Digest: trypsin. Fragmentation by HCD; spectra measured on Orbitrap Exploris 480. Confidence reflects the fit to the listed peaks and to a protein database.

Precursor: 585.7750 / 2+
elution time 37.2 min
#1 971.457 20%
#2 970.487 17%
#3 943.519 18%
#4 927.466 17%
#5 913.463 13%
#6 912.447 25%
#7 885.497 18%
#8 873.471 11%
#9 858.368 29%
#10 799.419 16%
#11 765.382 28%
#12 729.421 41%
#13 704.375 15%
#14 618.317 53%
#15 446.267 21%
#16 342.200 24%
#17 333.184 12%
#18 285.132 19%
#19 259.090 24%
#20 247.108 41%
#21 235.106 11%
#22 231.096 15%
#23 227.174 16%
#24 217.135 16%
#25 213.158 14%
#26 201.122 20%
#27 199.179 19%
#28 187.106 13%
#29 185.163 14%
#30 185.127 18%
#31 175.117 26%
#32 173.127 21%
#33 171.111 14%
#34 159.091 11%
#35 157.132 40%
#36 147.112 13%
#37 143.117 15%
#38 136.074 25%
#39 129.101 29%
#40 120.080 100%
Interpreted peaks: [(175.117, "y1"), (333.184, "y3"), (446.267, "y4"), (618.317, "y6"), (765.382, "y7"), (912.447, "y8"), (259.090, "b2"), (231.096, "a2"), (120.080, "imm. F")]
Top candidate: EEFFGDISAR (prob. 99%)
PTMs: none; Error: +0.1 ppm; Cleavages seen: 6 of 9; Residues whose order the peaks leave open: G5-D6, S8-A9